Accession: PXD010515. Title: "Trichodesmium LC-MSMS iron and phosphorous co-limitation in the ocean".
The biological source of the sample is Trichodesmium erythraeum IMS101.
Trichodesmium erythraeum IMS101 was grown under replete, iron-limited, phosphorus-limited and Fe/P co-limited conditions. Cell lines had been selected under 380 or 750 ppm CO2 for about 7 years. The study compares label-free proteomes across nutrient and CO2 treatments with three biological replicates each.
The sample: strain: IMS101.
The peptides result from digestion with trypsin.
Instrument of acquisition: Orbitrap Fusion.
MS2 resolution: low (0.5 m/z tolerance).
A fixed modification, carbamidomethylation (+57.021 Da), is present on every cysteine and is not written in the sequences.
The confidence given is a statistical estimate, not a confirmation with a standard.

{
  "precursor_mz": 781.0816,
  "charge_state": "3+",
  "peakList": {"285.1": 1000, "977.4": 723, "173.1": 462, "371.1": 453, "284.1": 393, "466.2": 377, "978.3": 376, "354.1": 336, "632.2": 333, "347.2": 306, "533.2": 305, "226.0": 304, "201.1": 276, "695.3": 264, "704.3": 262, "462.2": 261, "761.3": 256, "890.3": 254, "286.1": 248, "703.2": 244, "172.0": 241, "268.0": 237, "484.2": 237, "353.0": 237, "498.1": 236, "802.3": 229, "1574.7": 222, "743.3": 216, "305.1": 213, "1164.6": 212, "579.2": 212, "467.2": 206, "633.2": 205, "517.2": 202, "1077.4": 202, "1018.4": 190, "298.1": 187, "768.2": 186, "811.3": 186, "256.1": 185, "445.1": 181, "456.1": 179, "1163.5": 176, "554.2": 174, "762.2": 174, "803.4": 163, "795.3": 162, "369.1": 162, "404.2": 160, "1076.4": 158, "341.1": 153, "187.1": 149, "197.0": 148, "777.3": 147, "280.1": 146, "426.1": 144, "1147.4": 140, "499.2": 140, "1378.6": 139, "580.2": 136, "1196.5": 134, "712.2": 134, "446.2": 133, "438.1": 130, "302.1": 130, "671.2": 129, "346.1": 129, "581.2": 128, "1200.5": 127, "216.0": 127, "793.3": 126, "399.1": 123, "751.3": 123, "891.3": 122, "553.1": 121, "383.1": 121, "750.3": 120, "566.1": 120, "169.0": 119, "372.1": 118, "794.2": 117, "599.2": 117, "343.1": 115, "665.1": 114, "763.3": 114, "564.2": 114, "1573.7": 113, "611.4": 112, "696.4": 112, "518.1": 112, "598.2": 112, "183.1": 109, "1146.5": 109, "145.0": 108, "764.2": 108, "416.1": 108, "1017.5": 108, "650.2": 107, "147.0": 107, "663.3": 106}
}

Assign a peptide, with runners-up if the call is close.
NGLPWSIPVTLSVSEEVADSIK, 99%

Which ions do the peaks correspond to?
147.0: y1 +K
347.2: y3 +SI
462.2: y4 +D
533.2: y5 +A
632.2: y6 +V
761.3: y7 +E
890.3: y8 +E
977.4: y9 +S
1076.4: y10 +V
1163.5: y11 +S
1573.7: y15
172.0: b2 +NG
285.1: b3 +L
768.2: b7
743.3: y7-H2O
268.0: b3-NH3
750.3: b7-H2O
751.3: b7-NH3
354.1: a4
891.3: y8 13C
978.3: y9 13C

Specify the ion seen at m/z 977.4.
mz=977.4; ion=y9; description=the last 9 residues (SEEVADSIK), charge 1+

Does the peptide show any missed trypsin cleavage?
Zero.

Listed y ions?
y1, y3, y4, y5, y6, y7, y8, y9, y10, y11 and y15.

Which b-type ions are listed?
b2, b3 and b7.